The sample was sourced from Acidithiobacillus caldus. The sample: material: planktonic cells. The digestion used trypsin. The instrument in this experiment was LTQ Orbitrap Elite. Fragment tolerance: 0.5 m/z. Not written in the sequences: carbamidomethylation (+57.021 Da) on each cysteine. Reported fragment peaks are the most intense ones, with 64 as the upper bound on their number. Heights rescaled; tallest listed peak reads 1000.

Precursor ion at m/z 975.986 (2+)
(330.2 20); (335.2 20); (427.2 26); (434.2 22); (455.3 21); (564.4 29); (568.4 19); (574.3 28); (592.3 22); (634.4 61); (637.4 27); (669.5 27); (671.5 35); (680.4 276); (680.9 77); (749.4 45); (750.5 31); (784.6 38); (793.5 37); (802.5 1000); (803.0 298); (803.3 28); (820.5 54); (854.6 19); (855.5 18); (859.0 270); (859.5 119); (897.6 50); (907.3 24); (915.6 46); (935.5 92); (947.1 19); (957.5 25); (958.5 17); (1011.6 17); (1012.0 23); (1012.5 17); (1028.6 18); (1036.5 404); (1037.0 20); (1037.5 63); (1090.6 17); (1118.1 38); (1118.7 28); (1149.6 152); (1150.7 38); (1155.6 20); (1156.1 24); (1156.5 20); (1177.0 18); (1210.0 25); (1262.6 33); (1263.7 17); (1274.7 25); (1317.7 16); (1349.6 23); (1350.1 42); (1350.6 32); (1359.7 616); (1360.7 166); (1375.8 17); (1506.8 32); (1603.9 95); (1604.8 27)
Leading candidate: FSLPFPLITDADEAVCR
Conf.: near certain, 99%
Formula: C88H135N21O27S
Calculated mass: 1949.9557 Da
Share of listed intensity explained: 74%
Bond coverage: 13 of 16
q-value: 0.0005
Assigned peaks:
ion	m/z
y2+	335.2
y3+	434.2
y5+	634.4
y6+	749.4
y7+	820.5
y8+	935.5
y9+	1036.5
y10+	1149.6
y11+	1262.6
y12+	1359.7
y12++	680.4
y13+	1506.8
y14+	1603.9
y15++	859.0
b5+	592.3
b7+	802.5
b8+	915.6
b12+	1317.7
b3-H2O+	330.2
b4-H2O+	427.2
b5-H2O+	574.3
b6-H2O+	671.5
b7-H2O+	784.6
b8-H2O+	897.6
a5+	564.4
y10+ isotope	1150.7
y11+ isotope	1263.7
y12+ isotope	1360.7
y14+ isotope	1604.8